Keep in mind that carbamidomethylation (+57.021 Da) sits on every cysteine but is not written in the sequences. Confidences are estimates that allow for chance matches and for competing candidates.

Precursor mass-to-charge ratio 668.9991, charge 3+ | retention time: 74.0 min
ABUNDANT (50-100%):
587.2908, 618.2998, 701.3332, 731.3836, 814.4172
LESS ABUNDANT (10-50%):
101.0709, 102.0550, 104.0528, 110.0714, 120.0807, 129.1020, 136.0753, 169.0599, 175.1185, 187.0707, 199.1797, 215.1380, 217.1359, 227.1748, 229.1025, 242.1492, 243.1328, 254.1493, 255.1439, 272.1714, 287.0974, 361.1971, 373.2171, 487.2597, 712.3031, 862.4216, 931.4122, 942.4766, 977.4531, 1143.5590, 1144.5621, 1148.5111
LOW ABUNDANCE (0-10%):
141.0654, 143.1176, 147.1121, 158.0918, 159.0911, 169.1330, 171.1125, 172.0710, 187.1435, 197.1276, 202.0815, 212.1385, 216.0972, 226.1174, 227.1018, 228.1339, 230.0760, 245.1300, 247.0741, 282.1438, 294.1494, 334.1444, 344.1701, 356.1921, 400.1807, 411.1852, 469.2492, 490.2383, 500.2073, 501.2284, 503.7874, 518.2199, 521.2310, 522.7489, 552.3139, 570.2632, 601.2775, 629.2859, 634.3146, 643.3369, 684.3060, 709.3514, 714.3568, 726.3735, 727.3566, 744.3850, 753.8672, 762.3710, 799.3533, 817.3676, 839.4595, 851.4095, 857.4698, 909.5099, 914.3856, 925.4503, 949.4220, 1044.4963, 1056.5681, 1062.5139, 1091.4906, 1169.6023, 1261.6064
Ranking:
* LLSNSQTLGNDMLMNTPR 0.99
Mods: none
Monoisotopic mass: 2003.9768 Da
Precursor error: -0.7 ppm
Intensity explained: 42%
Bond coverage: 13 of 17
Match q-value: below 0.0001
Protein: TIMELESS-interacting protein (TIPIN, Q9BVW5)
Protein positions: 218-235
Species: Homo sapiens
Fragment assignments: 175.1185 y1 | 272.1714 y2 | 373.2171 y3 | 487.2597 y4 | 618.2998 y5 | 731.3836 y6 | 862.4216 y7 | 977.4531 y8 | 1091.4906 y9 | 1148.5111 y10 | 1261.6064 y11 | 227.1748 b2 | 643.3369 b6 | 744.3850 b7 | 857.4698 b8 | 1143.5590 b11 | 158.0918 y1-NH3 | 255.1439 y2-NH3 | 356.1921 y3-NH3 | 469.2492 y4-H2O | 601.2775 y5-NH3 | 714.3568 y6-NH3 | 726.3735 b7-H2O | 727.3566 b7-NH3 | 839.4595 b8-H2O | 199.1797 a2 | 287.0974 int. GND | 400.1807 int. LGND | 101.0709 imm. Q | 104.0528 imm. M | 1144.5621 b11+i

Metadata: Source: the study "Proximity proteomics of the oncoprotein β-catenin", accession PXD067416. Material from Homo sapiens was analysed. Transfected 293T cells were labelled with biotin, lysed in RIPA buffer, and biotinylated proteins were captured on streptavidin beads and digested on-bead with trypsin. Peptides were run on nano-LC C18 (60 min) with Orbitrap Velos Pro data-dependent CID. Recorded for this sample: strain: HEK293T; material: cells, streptavidin pull-down of biotinylated proteins; treatment: biotin; dose: 500 µM biotin; time: 3 h biotin labelling; medium: DMEM with 10% fetal bovine serum. Peptides were generated by digestion with trypsin. The spectra come from LTQ Orbitrap Velos, and fragmentation was by HCD.